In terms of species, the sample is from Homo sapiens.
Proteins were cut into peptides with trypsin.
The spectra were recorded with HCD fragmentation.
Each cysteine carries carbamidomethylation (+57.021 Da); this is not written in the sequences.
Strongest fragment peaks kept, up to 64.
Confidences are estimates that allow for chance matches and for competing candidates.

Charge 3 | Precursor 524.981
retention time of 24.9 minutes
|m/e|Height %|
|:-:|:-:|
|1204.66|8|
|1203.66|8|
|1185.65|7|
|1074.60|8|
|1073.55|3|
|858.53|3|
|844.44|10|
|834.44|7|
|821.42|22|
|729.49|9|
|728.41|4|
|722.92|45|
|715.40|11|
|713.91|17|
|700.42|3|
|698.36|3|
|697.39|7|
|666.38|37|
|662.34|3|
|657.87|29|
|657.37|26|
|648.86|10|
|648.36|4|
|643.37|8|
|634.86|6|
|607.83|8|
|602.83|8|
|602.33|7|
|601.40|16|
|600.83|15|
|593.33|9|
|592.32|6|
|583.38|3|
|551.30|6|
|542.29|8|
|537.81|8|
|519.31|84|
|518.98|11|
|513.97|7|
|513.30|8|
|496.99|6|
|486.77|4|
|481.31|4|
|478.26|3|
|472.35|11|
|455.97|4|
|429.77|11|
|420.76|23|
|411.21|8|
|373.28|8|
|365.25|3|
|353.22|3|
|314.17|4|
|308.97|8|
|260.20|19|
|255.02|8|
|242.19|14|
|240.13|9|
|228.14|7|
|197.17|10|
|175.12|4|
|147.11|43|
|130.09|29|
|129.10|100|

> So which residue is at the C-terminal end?
K (lysine).

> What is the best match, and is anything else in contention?
KLKESEEKEVLLK
Conf.: 99%

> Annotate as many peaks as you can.
129.10 y1-H2O, 130.09 y1-NH3, 147.11 y1, 242.19 b2, 260.20 y2, 365.25 y6++, 373.28 y3, 420.76 y7-H2O++, 429.77 y7++, 472.35 y4, 478.26 b8-NH3++, 481.31 b4-H2O, 486.77 b8++, 518.98 parent-H2O+++, 519.31 parent-NH3+++, 537.81 y9++, 542.29 b9-H2O++, 551.30 b9++, 583.38 y5-H2O, 592.32 b10-NH3++, 600.83 b10++, 602.33 y10++, 602.83 y10++ isotope, 648.36 b11-H2O++, 648.86 b11-NH3++, 657.37 b11++, 657.87 b11++ isotope, 666.38 y11++, 697.39 b6-H2O, 713.91 b12++, 715.40 b6, 722.92 y12++, 729.49 y6, 844.44 b7, 858.53 y7, 1074.60 y9, 1185.65 y10-H2O, 1203.66 y10, 1204.66 y10 isotope

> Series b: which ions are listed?
b2, b6, b7, b8, b9, b10, b11 and b12.

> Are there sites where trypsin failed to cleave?
It contains 3, located after K1, K3 and K8.

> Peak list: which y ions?
y1, y2, y3, y4, y6, y7, y9, y10, y11 and y12.

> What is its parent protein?
Serine/threonine-protein phosphatase 4 regulatory subunit 3A (PPP4R3A, Q6IN85), residues 721 to 733.